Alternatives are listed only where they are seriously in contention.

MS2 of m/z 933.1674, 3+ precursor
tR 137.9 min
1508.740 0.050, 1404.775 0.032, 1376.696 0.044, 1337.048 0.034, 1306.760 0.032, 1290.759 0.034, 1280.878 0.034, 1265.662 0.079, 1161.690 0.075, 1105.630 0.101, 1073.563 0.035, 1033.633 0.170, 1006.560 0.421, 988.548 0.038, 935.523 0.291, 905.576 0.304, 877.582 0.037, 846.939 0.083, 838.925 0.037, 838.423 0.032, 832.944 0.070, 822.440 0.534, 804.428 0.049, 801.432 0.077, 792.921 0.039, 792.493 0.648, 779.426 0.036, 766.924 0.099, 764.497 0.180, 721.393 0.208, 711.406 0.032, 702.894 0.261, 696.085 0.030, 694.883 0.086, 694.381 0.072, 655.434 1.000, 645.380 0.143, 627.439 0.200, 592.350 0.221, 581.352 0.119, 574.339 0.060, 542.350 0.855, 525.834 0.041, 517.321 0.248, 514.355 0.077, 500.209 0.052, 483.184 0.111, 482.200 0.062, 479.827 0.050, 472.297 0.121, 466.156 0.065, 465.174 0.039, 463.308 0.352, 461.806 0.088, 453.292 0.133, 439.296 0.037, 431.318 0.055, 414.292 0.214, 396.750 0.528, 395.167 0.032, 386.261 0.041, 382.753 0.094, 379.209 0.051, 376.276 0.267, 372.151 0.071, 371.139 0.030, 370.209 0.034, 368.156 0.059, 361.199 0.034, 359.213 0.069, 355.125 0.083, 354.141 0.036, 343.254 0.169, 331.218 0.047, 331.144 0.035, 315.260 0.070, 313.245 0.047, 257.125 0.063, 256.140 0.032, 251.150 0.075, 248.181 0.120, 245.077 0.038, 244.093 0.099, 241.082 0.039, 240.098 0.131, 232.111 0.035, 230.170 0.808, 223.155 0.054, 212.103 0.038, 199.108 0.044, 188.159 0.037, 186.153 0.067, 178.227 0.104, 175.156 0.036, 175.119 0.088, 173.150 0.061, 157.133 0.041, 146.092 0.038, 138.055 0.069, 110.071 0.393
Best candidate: (+229.16)-LAQIHIQQQDQC(+57.02)VAITEESK(+229.16)
Match confidence: almost certain
Mods: a TMT 6/10/11-plex tag on the N-terminus, carbamidomethylation on C12 and a TMT 6/10/11-plex tag on K20; Calculated monoisotopic mass: 2796.4846 Da; Share of listed intensity explained: 79%; Cleavages seen: 19 of 19; Source protein: Dynactin subunit 3 (Dctn3, Q9Z0Y1); Position in protein: 129-148; Order not fixed by the main ion series: none
Identified fragments:
110.071 imm(H)
223.155 y2-H2O²⁺
230.170 cleaved tag
244.093 int(QD)
251.150 int(IH)
257.125 int(QQ)
315.260 a1
331.144 int(C(+57.02)VA)
343.254 b1
361.199 y4²⁺
370.209 int(IQQ)
372.151 int(QQD)
376.276 y1
379.209 int(QIH)
396.750 b5²⁺
414.292 b2
453.292 b6²⁺
463.308 y2
500.209 int(QQQD)
514.355 a3
517.321 b7²⁺
542.350 b3
574.339 y3-H2O
581.352 b8²⁺
592.350 y3
627.439 a4
645.380 b9²⁺
655.434 b4
694.381 b10-NH3²⁺
694.883 b10-NH3²⁺ iso1
702.894 b10²⁺
721.393 y4
764.497 a5
766.924 b11²⁺
792.493 b5
804.428 y5-H2O
822.440 y5
838.423 b12-NH3²⁺
838.925 b12-NH3²⁺ iso1
846.939 b12²⁺
877.582 a6
905.576 b6
935.523 y6
1006.560 y7
1033.633 b7
1105.630 y8
1161.690 b8
1265.662 y9
1376.696 y10-NH3
1404.775 b10
1508.740 y11

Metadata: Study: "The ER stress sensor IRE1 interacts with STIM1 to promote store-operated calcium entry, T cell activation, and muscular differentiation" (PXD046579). Sample species: Mus musculus. Recorded for this sample: strain: mouse embryonic fibroblasts; material: cells; medium: 25 mM glucose medium; extract: Fe-NTA phosphopeptide enrichment; mixed genotypes: IRE1 knockout and IRE1 knockout with IRE1-HA re-expression. Enzyme used for proteolysis: trypsin. Tandem mass spectra were obtained on Orbitrap Fusion Lumos by means of HCD fragmentation.